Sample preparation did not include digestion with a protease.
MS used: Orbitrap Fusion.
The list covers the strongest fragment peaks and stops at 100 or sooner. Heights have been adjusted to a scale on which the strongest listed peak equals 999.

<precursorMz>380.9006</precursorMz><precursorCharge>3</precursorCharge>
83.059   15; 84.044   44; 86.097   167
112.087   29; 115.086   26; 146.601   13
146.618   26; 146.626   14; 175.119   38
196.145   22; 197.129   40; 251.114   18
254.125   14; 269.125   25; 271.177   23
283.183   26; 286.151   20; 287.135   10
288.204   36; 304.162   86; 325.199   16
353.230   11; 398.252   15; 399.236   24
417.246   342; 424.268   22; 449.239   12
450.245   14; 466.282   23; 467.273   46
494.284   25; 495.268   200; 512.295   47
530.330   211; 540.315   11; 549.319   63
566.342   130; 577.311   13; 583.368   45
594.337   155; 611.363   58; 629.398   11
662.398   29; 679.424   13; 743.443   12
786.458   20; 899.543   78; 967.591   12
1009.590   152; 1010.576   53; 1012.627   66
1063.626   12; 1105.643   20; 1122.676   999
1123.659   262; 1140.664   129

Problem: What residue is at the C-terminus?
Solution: Leucine or isoleucine, symbol L/I.

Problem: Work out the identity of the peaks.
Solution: 84.044 E-H2O immonium | 86.097 L/I immonium | 112.087 R-NH3 immonium | 271.177 y2-NH3 | 286.151 internal-ER | 288.204 y2 | 398.252 b3 | 399.236 y3-H2O | 417.246 y3 | 494.284 b4-H2O | 495.268 b4-NH3 | 512.295 b4 | 530.330 y4 | 583.368 a5 | 594.337 b5-NH3 | 611.363 b5 | 629.398 y5 | 743.443 y6 | 899.543 y7 | 1009.590 b8 | 1012.627 y8

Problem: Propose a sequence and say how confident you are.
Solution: QLRNVIERL
Chance of being right: 99%

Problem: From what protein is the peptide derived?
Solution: Protein UXT (UXT, Q9UBK9), residues 51 to 59.

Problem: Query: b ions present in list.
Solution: b3, b4, b5 and b8.

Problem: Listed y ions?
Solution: y2, y3, y4, y5, y6, y7 and y8.

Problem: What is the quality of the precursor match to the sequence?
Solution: The theoretical value, m/z 380.8998, yields a relative error of +2.2 ppm.